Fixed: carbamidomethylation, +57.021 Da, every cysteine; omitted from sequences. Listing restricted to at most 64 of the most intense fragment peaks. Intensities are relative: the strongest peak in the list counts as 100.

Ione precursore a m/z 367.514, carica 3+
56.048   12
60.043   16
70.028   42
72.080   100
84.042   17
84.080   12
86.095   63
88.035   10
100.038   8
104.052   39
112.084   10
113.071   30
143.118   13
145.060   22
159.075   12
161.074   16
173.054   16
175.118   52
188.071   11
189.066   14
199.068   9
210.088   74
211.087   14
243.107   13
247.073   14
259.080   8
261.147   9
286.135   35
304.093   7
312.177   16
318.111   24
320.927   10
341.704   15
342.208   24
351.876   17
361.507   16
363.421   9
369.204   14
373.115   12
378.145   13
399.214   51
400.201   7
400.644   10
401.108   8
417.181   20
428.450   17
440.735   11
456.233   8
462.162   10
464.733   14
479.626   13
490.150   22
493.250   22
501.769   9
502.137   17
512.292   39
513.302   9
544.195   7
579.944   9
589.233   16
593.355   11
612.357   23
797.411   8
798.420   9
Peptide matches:
* N[Deamidated]GMDAVISHR, probable, 90%
Intensity explained: 46% | Backbone bonds with an ion: 8 of 9 | Precursor neutral mass: 1099.520 Da | Order not shown by the fragments: A5-V6
Ion assignments:
y1	175.118
y2	312.177
y3	399.214
y4	512.292
y6^2	341.704
y7	797.411
y8^2	464.733
y9^2	493.250
b2	173.054
b3	304.093
b6	589.233
y5-18	593.355
b4-18	401.108
a2	145.060
prec-18^3	361.507
int(MD)	247.073
int(MDA)	318.111
int(MDAV)	417.181
immonium V	72.080
immonium L/I	86.095
immonium M	104.052

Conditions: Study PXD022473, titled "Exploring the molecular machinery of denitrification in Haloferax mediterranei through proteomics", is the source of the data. Sampled organism(s): Haloferax mediterranei ATCC 33500. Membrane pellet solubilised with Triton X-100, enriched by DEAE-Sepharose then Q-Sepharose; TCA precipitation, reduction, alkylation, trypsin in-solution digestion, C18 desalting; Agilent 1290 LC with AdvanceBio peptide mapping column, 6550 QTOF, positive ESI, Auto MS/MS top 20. Conditions of this sample: strain: R-4 (ATCC 33500); material: membrane fraction (detergent micelles); genotype: wild type; treatment: anaerobic with 50 mM nitrate (denitrifying); time: 6 days anaerobic incubation; medium: 20% salt water with 0.5% yeast extract; extract: Triton X-100 solubilised membrane proteins; method: reversed-phase peptide LC, positive ESI QTOF, Auto MS/MS. Cleavage enzyme: trypsin. Ion dissociation was performed by CID.